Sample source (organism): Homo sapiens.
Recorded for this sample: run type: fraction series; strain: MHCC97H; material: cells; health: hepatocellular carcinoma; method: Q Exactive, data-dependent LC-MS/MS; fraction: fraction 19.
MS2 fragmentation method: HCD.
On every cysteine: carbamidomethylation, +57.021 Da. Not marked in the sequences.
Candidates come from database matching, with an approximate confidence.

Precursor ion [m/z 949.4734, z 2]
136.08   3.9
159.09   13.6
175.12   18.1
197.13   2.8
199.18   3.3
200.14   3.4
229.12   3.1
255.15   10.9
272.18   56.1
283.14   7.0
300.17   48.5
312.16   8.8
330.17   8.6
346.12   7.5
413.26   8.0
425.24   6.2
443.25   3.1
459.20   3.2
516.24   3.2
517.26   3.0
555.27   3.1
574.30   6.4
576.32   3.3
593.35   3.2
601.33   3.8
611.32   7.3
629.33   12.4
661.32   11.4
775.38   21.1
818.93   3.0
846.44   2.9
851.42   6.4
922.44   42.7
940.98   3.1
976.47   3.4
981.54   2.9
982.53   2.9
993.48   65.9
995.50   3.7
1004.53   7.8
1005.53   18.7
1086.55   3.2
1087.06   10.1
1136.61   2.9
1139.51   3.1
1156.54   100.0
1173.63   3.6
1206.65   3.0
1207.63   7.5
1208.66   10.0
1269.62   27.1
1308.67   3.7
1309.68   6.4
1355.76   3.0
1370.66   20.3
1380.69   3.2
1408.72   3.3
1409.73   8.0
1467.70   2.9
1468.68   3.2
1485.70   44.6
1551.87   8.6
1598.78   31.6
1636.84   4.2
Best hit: WLIDTLYAFNSGNVER
Assignment confidence: firm, 99%
Mods: none; Chemical formula: C87H128N22O26; Bond coverage: 11 of 15; Observed mass: 1896.932 Da
Peak identities: 136.08 is imm Y, 159.09 is imm W, 175.12 is y1, 229.12 is internal ID, 272.18 is a2, 300.17 is b2, 312.16 is internal IDT-H2O, 330.17 is internal IDT, 413.26 is b3, 574.30 is y5, 601.33 is a5, 611.32 is b5-H2O, 629.33 is b5, 661.32 is y6, 775.38 is y7, 922.44 is y8, 940.98 is parent-NH3²⁺, 993.48 is y9, 1139.51 is y10-NH3, 1156.54 is y10, 1269.62 is y11, 1370.66 is y12, 1467.70 is y13-H2O, 1468.68 is y13-NH3, 1485.70 is y13, 1598.78 is y14